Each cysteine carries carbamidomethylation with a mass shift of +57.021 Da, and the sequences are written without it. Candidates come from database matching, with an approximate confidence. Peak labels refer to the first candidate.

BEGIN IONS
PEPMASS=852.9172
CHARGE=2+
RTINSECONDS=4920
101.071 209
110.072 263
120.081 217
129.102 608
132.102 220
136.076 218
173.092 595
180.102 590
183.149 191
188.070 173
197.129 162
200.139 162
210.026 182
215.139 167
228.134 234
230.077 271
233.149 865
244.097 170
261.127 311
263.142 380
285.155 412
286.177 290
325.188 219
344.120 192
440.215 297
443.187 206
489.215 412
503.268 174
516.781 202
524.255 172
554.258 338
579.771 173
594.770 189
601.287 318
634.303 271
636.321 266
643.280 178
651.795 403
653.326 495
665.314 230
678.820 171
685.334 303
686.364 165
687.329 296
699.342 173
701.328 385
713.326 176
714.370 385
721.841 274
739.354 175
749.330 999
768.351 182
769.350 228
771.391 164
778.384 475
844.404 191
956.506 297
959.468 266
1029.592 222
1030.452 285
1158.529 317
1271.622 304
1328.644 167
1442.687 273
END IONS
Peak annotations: 132.102: y1 +L, 233.149: y2 +T, 956.506: y9, 261.127: b2 +LM(+15.99), 503.268: b4 +KN, 634.303: b5 +M, 749.330: b6 +D, 959.468: b8 +PL, 594.770: b10(2+) +ND, 651.795: b11(2+) +N, 701.328: b12(2+) +V, 215.139: y2-H2O, 286.177: y3-H2O, 197.129: b2-CH4SO, 685.334: b6-CH4SO, 643.280: b11-NH3(2+), 844.404: precursor-NH3(2+), 285.155: NVA internal, 325.188: PLN internal, 344.120: NDN internal, 440.215: DPLN internal, 443.187: NDNV internal, 489.215: KNMD internal, 554.258: PLNDN internal, 653.326: PLNDNV internal
Putative peptide: LM(+15.99)KNMDPLNDNVATL
Match probability: 98%
Calculated monoisotopic mass: 1703.8222 Da
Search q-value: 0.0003
Organism: Homo sapiens
Observed mass: 1703.820 Da
Order not shown by the fragments: L1-M2, K3-N4, P7-L8, N9-D10

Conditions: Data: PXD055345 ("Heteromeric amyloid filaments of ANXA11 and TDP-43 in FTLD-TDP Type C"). This one is from Homo sapiens. The protease used was chymotrypsin. MS/MS on Q Exactive Plus, fragmentation by HCD.